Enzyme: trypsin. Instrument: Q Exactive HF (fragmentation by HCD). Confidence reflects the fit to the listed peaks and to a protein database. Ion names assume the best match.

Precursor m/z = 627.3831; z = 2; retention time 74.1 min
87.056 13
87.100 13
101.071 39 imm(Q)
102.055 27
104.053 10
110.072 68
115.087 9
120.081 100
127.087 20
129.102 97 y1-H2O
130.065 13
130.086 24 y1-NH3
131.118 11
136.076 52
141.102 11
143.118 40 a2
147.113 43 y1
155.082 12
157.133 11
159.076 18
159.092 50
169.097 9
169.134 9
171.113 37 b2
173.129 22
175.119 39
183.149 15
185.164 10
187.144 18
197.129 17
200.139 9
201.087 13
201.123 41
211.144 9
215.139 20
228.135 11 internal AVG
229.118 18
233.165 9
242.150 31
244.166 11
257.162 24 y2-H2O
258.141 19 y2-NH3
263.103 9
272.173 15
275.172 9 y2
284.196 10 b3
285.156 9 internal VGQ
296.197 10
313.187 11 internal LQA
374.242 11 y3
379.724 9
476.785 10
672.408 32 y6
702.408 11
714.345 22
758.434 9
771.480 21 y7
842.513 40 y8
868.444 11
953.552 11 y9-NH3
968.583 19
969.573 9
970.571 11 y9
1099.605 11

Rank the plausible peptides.
AVLQAVGQLVQK 0.99